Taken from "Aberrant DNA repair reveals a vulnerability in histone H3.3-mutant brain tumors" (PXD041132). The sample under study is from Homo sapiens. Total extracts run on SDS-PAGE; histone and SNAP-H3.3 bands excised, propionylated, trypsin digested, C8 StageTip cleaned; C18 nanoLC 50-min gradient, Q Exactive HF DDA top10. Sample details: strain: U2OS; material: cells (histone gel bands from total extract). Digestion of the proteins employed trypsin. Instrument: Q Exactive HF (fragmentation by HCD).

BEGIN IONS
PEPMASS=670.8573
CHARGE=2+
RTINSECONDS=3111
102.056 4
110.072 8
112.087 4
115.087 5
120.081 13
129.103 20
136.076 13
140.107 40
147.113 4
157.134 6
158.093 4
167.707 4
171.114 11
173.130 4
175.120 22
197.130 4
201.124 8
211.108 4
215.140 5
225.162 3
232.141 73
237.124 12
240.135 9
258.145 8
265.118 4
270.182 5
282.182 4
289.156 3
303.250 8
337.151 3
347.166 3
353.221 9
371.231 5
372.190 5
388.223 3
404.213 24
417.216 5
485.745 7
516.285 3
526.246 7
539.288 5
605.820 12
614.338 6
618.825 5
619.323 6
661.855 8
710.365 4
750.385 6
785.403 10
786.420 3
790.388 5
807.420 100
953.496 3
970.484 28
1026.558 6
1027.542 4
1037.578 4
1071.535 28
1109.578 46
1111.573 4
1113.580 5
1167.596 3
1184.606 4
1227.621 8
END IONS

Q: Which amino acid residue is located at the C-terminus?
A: Arginine [R].

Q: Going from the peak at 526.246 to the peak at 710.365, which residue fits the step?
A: It works out to 184.119, which fits lysine (K) with propionylation (residue mass 184.121).

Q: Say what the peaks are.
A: 175.120 is y1 +R, 526.246 is y4 +GMY, 710.365 is y5 +K(prop), 807.420 is y6 +P, 404.213 is y6^2, 970.484 is y7 +Y, 485.745 is y7^2, 1071.535 is y8 +T, 1227.621 is y10 +GV, 171.114 is b2 +LG, 270.182 is b3 +V, 371.231 is b4 +T, 158.093 is y1-17, 790.388 is y6-17, 353.221 is b4-18, 516.285 is b5-18, 661.855 is parent-18^2, 173.130 is int(VT-28), 201.124 is int(VT), 237.124 is int(TY-28), 240.135 is int(GVT-18), 258.145 is int(GVT), 265.118 is int(TY), 282.182 is int(PK(prop)), 112.087 is imm. R-17, 136.076 is imm. Y

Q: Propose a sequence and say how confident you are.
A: LGVTYPK(prop)GMYR, 90%

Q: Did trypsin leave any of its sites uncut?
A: There are none.